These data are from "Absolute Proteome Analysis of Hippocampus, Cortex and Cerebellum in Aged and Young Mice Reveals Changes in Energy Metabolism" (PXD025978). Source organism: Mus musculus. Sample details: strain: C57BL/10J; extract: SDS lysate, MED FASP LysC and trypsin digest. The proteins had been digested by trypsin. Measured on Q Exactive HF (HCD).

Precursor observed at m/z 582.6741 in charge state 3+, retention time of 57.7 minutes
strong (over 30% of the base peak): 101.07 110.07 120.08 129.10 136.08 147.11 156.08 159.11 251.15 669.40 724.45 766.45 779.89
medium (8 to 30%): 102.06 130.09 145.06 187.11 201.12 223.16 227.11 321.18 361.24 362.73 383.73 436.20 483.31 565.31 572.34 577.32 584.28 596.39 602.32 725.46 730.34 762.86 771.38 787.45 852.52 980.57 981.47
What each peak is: 147.11 is y1, 572.34 is y5, 669.40 is y6, 766.45 is y7, 383.73 is y7^2, 483.31 is b4, 596.39 is b5, 724.45 is b6, 362.73 is b6^2, 852.52 is b7, 980.57 is b8, 129.10 is y1-18, 130.09 is y1-17, 120.08 is b2-17^2, 101.07 is imm. Q
Hits:
1. VRINLQQQPPPLQSK (firm)
Mods: none
Monoisotopic mass: 1744.9948 Da
Mass error: +3.2 ppm
Bonds covered: 8 of 14
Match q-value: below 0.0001
Species: Mus musculus